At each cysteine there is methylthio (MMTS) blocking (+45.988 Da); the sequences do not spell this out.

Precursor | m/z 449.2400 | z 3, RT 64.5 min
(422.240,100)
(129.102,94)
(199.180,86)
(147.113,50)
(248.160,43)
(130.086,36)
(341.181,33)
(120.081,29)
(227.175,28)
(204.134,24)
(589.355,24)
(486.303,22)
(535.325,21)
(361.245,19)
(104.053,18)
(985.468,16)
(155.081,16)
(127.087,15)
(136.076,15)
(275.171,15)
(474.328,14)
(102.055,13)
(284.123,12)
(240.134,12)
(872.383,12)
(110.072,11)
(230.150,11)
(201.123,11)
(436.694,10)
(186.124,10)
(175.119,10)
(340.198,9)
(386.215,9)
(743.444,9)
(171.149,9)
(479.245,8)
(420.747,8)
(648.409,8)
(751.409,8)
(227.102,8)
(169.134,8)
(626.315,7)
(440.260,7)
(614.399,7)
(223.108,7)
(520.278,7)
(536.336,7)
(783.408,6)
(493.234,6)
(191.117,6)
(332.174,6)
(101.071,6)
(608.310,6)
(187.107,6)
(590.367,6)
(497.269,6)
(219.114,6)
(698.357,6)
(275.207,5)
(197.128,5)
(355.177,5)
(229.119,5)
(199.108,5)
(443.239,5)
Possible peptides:
#1 [Gln->pyro-Glu]-QKKEEMDLITK [99%]
Mods: cyclisation to pyroglutamate on the N-terminus
Molecular formula: C58H100N14O20S
Calculated monoisotopic mass: 1344.6959 Da
Matched intensity: 39%
Bond coverage: 8 of 10
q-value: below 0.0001
Protein match: Obg-like ATPase 1 (OLA1, P38219)
Measured neutral mass: 1344.698 Da
Stretches of unproven order: Q1-K2, K3-E4
Matched peaks: [(147.113, "y1"), (248.160, "y2"), (361.245, "y3"), (474.328, "y4"), (589.355, "y5"), (240.134, "b2"), (497.269, "b4"), (626.315, "b5"), (872.383, "b7"), (436.694, "b7^2"), (985.468, "b8"), (493.234, "b8^2"), (129.102, "y1-18"), (130.086, "y1-17"), (230.150, "y2-18"), (223.108, "b2-17"), (443.239, "precursor-18^3"), (101.071, "imm Q"), (102.055, "imm E"), (104.053, "imm M")]

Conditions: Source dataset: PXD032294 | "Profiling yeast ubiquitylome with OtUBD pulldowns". The sample under study is from Saccharomyces cerevisiae. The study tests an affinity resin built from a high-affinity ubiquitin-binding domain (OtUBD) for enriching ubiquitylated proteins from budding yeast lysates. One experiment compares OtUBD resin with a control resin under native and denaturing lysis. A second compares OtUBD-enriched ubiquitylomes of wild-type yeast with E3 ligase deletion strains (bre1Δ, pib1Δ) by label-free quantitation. The sample: material: whole cell lysate, affinity pulldown eluate; medium: YPD; time: mid-exponential phase. The proteins were cleaved with trypsin. MS instrument: Q Exactive.